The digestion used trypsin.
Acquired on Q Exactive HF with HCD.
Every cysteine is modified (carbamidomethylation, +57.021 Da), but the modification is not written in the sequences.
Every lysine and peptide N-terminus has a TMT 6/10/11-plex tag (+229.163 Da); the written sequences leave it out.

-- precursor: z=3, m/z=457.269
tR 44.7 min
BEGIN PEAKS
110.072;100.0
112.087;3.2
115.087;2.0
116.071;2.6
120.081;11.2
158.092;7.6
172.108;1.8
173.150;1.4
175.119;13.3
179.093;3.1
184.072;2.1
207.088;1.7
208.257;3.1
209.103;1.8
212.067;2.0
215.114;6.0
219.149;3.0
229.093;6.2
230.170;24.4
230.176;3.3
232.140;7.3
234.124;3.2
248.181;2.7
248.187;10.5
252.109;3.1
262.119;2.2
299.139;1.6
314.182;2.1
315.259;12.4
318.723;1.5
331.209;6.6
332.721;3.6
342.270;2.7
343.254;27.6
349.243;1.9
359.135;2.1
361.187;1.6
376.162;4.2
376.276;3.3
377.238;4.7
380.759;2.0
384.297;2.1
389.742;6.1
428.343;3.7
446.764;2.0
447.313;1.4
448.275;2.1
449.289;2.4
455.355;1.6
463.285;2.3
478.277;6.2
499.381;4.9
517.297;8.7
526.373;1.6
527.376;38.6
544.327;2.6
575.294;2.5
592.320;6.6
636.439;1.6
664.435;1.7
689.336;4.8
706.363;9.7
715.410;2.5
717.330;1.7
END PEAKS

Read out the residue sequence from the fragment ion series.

At charge 3+, a precursor m/z of 457.269 gives a neutral mass of 1368.785 Da.

y ladder, read from the C-terminal end, beginning with water plus a proton (19.018):
y1 175.119: +156.101 = R
y2 232.140: +57.021 = G
y3 331.209: +99.069 = V
y4 478.277: +147.068 = F
y5 592.320: +114.043 = N
y6 706.363: +114.043 = N
From the last y ion up to MH+: 663.43 = residues not identified by this step

Stepping through the b ions from the N-terminus, beginning from a proton (1.007):
b1 343.254: +342.247 = L/I with the terminal +229.16
b3 527.376: +184.122 = possibly A + L/I
b4 664.435: +137.059 = H

Sequence with mass gaps: L(184.122 Da)HNNFVGR. Mass does not tell L from I, so L stands for either.

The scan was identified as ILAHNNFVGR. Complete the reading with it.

184.122 = LA (calculated 184.121)
Calculated mass 1368.783 Da; observed 1368.785 Da.

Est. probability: 99%
Annotated peaks: imm(H) 110.072, imm(R-17) 112.087, imm(F) 120.081, y1-17 158.092, y1 175.119, internal AH 209.103, y2-17 215.114, internal NN 229.093, whole tag 230.170, y2 232.140, internal NF-28 234.124, internal HN 252.109, internal NF 262.119, y3-17 314.182, a1 315.259, y3 331.209, b4(2+) 332.721, b1 343.254, internal NFV 361.187, internal NNF 376.162, b5(2+) 389.742, a2 428.343, b6(2+) 446.764, y4 478.277, a3 499.381, b3 527.376, y5-17 575.294, y5 592.320, a4 636.439, b4 664.435, y6-17 689.336, y6 706.363